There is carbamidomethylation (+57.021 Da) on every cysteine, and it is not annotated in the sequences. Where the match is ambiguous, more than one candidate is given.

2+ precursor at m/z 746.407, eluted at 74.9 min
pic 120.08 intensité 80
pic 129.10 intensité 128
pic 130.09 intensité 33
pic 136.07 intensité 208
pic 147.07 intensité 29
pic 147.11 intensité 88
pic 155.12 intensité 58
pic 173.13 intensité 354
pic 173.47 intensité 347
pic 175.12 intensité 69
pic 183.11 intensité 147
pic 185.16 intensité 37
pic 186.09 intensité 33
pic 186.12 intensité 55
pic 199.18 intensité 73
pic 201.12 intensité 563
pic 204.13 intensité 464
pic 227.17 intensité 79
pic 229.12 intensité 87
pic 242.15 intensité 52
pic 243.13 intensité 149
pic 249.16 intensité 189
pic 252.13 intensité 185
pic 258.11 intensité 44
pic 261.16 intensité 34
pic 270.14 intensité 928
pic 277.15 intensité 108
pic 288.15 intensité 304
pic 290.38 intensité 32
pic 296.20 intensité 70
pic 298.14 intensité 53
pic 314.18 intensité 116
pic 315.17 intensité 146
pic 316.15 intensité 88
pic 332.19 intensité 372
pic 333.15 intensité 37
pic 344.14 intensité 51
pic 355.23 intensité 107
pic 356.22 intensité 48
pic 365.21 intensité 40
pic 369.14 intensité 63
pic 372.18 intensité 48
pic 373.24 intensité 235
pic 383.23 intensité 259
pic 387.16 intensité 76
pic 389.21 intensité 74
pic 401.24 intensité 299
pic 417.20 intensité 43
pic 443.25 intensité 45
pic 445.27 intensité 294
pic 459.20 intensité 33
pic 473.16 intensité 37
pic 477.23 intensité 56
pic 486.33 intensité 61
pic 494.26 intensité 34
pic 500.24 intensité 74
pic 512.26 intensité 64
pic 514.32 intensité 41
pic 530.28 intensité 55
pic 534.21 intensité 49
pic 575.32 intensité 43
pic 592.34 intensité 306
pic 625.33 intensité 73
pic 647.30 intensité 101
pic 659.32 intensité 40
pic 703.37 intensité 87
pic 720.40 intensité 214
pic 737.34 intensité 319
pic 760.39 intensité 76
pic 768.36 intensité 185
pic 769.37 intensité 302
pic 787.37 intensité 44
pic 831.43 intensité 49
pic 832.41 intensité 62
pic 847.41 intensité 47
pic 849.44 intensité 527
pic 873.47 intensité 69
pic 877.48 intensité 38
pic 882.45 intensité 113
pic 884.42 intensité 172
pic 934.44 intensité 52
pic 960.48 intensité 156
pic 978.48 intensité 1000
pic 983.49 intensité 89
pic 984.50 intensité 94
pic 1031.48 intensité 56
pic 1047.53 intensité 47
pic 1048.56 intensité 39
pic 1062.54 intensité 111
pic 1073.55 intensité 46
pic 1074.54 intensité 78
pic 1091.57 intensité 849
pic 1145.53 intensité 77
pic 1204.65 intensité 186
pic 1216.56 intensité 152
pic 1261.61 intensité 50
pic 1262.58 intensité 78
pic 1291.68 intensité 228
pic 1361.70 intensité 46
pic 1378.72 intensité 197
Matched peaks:
- imm F, 120.08
- y_1-H2O, 129.10
- y_1-NH3, 130.09
- y_1, 147.11
- a_2, 173.13
- b_2-H2O, 183.11
- internal QG, 186.09
- y_2-H2O, 186.12
- internal LL-CO, 199.18
- b_2, 201.12
- y_2, 204.13
- internal LL, 227.17
- internal LQ, 242.15
- internal LE, 243.13
- internal EQ, 258.11
- internal FL, 261.16
- b_3-H2O, 270.14
- b_3, 288.15
- y_3-H2O, 314.18
- y_3-NH3, 315.17
- y_3, 332.19
- internal LLE, 356.22
- a_4, 373.24
- b_4-H2O, 383.23
- internal QFL, 389.21
- b_4, 401.24
- internal SLLE, 443.25
- y_4, 445.27
- a_5, 486.33
- b_5, 514.32
- y_5, 592.34
- y_6-NH3, 703.37
- y_6, 720.40
- y_7-H2O, 831.43
- y_7-NH3, 832.41
- y_7, 849.44
- b_8-H2O, 882.45
- y_8-H2O, 960.48
- y_8, 978.48
- b_9, 1047.53
- y_9-H2O, 1073.55
- y_9-NH3, 1074.54
- y_9, 1091.57
- y_10, 1204.65
- y_11, 1291.68
- y_12, 1378.72
Assignment: ISSLLEEQFLQGK
Assignment confidence: almost certain
Other candidates: -
Formula: C67H110N16O22; Calculated monoisotopic mass: 1490.7981 Da; Share of listed intensity explained: 67%; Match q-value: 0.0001; Order not fixed by the main ion series: none

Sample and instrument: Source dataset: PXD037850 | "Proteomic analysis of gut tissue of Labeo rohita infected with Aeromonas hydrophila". The sample was taken from Labeo rohita. Sample conditions: material: intestine tissue; treatment: vehicle (PBS injection); time: 48 hours post infection. The protein sample was treated with trypsin for digestion. Mass spectrometer: Orbitrap Fusion. Fragmentation method: HCD.